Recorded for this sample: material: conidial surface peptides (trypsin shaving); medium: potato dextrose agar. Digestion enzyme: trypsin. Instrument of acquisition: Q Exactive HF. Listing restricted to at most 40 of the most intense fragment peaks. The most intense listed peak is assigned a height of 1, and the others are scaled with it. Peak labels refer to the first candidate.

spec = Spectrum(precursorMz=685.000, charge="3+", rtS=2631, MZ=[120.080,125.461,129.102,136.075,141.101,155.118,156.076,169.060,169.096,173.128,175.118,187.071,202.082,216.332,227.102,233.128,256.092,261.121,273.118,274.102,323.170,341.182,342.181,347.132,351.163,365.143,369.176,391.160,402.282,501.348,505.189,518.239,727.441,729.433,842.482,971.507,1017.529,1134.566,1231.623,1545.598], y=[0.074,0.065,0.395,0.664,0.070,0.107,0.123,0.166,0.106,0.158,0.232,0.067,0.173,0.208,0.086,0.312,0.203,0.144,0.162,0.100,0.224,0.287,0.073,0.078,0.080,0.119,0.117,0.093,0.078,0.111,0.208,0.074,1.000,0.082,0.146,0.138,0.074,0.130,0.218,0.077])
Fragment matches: 175.118 (y1), 402.282 (y3), 501.348 (y4), 727.441 (y6), 971.507 (y8), 1134.566 (y9), 1231.623 (y10), 187.071 (b2), 274.102 (b3), 169.060 (b2-H2O), 256.092 (b3-H2O), 369.176 (b4-H2O), 141.101 (internal AP-CO), 169.096 (internal AP), 202.082 (internal SN), 227.102 (internal PE), 233.128 (internal PY-CO), 261.121 (internal PY), 273.118 (internal SNA), 347.132 (internal YSN-H2O), 365.143 (internal YSN), 505.189 (internal PYED), 136.075 (Y immonium)
Putative peptide: EGSIYSNAPYEDPEVVKR
Probability: 0.99
Next best: none
Modified residues: none
Cleavages seen: 9 of 17
Measured neutral mass: 2051.978 Da
Residues the ladder does not order: E1-G2, I4-A8, E11-D12, P13-E14, V16-K17